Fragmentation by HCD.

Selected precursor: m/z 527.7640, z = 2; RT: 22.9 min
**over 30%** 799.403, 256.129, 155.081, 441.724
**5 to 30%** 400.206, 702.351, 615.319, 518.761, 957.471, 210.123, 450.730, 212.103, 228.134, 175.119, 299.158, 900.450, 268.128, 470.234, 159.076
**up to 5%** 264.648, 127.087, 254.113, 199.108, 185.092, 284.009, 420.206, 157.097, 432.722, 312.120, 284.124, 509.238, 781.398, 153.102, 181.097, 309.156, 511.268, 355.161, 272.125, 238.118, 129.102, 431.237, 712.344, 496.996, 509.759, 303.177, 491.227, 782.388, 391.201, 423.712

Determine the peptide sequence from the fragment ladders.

The precursor, m/z 527.7640 with charge state 2+, has neutral mass 1053.513 Da.

Reading from the C-terminal end, the y series starts at water plus a proton (19.018):
y1 175.119: +156.101 = R
y2 303.177: +128.058 = Q
y? 431.237: +128.060 = a gap that may be Q, or A + G (this step gives no order)
y? 615.319: +184.082 = a gap that may be P + S (this step gives no order)
y? 702.351: +87.032 = S
y? 799.403: +97.052 = P
y? 900.450: +101.047 = T
y? 957.471: +57.021 = G
Delta mass, final y ion to intact peptide (MH+): 97.05 = P

From a start of one proton (1.007), the b ions read from the N-terminal end:
b2 155.081: +154.074 = a gap that may be G + P (this step gives no order)
b3 256.129: +101.048 = T

The steps fix PGTPS[gap 184.082][gap 128.060]QR, where a mass stands for residues that they leave open.

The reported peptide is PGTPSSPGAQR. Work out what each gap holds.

SP weighs 184.085, for the gap of 184.082.
GA weighs 128.059, for the gap of 128.060.
Peptide mass: 1053.520 Da (calculated).

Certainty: very strong
Fragment annotation:
127.09	a2
155.08	b2
157.10	int PS-CO
159.08	int GT
175.12	y1
181.10	int TP-H2O
185.09	int PS
199.11	int TP
228.13	a3
238.12	b3-H2O
254.11	int PSS-H2O
256.13	b3
264.65	y5++
272.13	int PSS
299.16	y6-H2O++
303.18	y2
391.20	y8-H2O++
400.21	y8++
431.24	y4
441.72	y9-H2O++
450.73	y9++
470.23	y10-H2O++
509.24	b6-H2O
518.76	parent-H2O++
615.32	y6
702.35	y7
781.40	y8-H2O
799.40	y8
900.45	y9
957.47	y10